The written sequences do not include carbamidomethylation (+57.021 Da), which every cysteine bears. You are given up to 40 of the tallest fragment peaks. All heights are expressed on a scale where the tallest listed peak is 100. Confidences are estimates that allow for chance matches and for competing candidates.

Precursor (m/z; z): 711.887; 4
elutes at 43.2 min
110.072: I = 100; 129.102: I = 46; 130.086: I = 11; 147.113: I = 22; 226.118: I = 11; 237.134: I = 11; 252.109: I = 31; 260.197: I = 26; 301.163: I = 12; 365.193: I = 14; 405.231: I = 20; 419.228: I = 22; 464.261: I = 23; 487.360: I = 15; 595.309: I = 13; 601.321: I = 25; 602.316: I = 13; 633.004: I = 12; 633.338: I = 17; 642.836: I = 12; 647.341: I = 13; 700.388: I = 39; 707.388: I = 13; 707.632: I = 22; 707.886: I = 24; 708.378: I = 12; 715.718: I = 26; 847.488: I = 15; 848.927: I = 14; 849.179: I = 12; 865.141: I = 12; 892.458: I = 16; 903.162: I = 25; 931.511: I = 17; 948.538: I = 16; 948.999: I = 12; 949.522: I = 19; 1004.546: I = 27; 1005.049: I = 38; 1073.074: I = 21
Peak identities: 147.113 (y1) | 260.197 (y2) | 487.360 (y4) | 847.488 (y8) | 948.538 (y9) | 1004.546 (y18^2+) | 1073.074 (y19^2+) | 715.718 (y19^3+) | 865.141 (y23^3+) | 903.162 (y24^3+) | 252.109 (b2) | 365.193 (b3) | 464.261 (b4) | 601.321 (b5) | 301.163 (b5^2+) | 700.388 (b6) | 419.228 (b7^2+) | 892.458 (b15^2+) | 595.309 (b15^3+) | 948.999 (b16^2+) | 633.004 (b16^3+) | 129.102 (y1-H2O) | 130.086 (y1-NH3) | 931.511 (y9-NH3) | 707.388 (parent-H2O^4+) | 707.632 (parent-NH3^4+) | 237.134 (int. VH) | 110.072 (immonium H) | 633.338 (b16^3+ isotope) | 707.886 (parent-NH3^4+ isotope) | 1005.049 (y18^2+ isotope)
Candidate peptides:
* HNIVHVHFDATRGWLLTSGTDKVIK (confident, 99%)
Mods: none; Molecular formula: C129H202N38O35; Share of listed intensity explained: 85%; Bond coverage: 13 of 24; Protein: WD repeat and FYVE domain-containing protein 2 (WDFY2, Q96P53); Protein positions: 367-391; Taxon: Homo sapiens

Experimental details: Source organism: Homo sapiens. The digest was prepared with trypsin. Peptides were fragmented with HCD.